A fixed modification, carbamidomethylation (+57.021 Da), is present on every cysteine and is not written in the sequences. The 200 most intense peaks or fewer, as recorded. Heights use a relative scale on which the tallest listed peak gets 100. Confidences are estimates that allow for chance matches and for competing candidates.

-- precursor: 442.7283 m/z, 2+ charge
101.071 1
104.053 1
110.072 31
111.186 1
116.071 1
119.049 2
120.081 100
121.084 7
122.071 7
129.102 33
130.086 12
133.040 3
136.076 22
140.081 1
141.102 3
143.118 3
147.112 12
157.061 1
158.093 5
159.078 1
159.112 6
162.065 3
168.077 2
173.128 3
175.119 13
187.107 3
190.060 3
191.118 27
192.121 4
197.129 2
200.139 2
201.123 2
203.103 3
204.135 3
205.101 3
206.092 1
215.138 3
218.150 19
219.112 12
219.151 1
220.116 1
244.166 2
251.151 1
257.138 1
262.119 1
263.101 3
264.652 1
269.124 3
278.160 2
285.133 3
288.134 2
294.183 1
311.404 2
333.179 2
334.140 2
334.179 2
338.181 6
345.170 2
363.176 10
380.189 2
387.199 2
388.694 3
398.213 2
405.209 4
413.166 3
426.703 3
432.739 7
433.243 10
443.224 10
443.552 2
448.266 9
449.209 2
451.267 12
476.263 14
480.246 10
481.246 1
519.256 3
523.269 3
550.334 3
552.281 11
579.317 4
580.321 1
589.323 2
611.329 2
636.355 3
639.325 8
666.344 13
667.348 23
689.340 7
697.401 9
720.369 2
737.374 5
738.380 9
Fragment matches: 120.081: imm F; 121.084: imm F isotope; 129.102: y1-H2O; 130.086: y1-NH3; 147.112: y1; 159.078: internal AS; 159.112: internal SV-CO; 187.107: internal SV; 191.118: a2; 192.121: a2 isotope; 200.139: y2-H2O; 201.123: y2-NH3; 218.150: y2; 219.112: b2; 219.151: y2 isotope; 220.116: b2 isotope; 263.101: internal FD; 288.134: b3-H2O; 333.179: y3; 334.140: internal FDA; 387.199: b4-H2O; 405.209: b4; 480.246: y4; 481.246: y4 isotope; 552.281: b5; 579.317: y5; 580.321: y5 isotope; 666.344: y6; 737.374: y7
ID: FASVFDAK (confidence 99%)
Modifications: none | Formula: C42H61N9O12 | Share of listed intensity explained: 49% | Species: Drosophila melanogaster

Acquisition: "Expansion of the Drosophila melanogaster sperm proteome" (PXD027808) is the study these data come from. The specimen is from Drosophila melanogaster. The protease used was trypsin. MS used: Q Exactive.